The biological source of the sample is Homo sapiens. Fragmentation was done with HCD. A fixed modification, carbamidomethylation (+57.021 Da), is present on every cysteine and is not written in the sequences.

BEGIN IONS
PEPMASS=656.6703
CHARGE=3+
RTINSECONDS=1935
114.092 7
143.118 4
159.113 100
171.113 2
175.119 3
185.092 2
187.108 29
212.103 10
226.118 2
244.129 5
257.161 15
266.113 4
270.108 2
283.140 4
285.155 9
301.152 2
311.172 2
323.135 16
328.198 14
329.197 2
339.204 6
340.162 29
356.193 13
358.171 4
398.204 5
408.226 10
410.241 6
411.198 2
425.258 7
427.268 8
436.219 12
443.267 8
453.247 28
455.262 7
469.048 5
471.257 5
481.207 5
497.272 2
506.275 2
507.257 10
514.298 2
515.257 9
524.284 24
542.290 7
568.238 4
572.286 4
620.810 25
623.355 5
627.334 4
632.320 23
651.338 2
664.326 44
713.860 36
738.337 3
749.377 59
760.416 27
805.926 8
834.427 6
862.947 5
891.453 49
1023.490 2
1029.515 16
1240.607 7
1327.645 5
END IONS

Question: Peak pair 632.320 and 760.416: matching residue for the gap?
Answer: gap=128.096; residue=lysine (K); residue mass=128.095

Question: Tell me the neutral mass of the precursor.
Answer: Mass (neutral) 1966.989 Da, computed as (m/z − 1.00728) × 3.

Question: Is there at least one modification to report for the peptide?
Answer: Modifications to report: none.

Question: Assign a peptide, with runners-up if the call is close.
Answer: SVGGGLAVSPNPGDKPMTQR - almost certain, 99%

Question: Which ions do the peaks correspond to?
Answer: internal-GL-CO 143.118 | a2 159.113 | internal-GL 171.113 | y1 175.119 | internal-SP 185.092 | b2 187.108 | internal-PN 212.103 | b3-H2O 226.118 | b3 244.129 | internal-PGD 270.108 | b4-H2O 283.140 | internal-GGGL 285.155 | b4 301.152 | b5-H2O 340.162 | b5 358.171 | internal-VSPN 398.204 | b6-H2O 453.247 | b6 471.257 | internal-PNPGD 481.207 | a7 514.298 | y9(2+) 515.257 | b7-H2O 524.284 | b7 542.290 | y10(2+) 572.286 | y11(2+) 620.810 | b8-H2O 623.355 | y5 632.320 | y12(2+) 664.326 | y13(2+) 713.860 | y14(2+) 749.377 | y6 760.416 | y15(2+) 805.926 | y16(2+) 834.427 | y17(2+) 862.947 | y18(2+) 891.453 | y9 1029.515 | y11 1240.607 | y12 1327.645